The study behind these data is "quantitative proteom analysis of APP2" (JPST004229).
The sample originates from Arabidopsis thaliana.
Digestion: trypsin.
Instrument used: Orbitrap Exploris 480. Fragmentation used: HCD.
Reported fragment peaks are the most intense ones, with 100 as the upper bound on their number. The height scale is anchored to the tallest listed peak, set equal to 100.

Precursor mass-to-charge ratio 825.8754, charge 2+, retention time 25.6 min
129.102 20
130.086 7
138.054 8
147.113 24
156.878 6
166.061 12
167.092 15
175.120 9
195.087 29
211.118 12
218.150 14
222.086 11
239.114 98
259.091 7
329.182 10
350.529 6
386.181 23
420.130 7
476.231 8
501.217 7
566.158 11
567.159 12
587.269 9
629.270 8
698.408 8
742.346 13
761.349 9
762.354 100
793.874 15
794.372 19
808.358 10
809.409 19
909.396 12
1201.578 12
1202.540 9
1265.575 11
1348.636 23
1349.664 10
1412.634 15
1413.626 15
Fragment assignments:
y1+	147.113
y2+	218.150
y4+	476.231
y8+	909.396
y11+	1265.575
y12+	1412.634
b2+	239.114
b3+	386.181
b5+	629.270
b6+	742.346
y1-H2O+	129.102
y1-NH3+	130.086
y3-H2O+	329.182
y12-CH4SO+	1348.636
a2+	211.118
precursor-CH4SO++	793.874
precursor-CH4SO++ iso1	794.372
y12+ iso1	1413.626
Best candidate: THFNELSQM[+15.9949]AEEAK, probability 99%
Theoretical neutral mass: 1649.7355 Da | Mass error: +0.4 ppm | Share of listed intensity explained: 52% | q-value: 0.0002 | Species: Arabidopsis thaliana | Measured neutral mass: 1649.736 Da | Residues the ladder does not order: T1-H2, N4-E5, S7-A10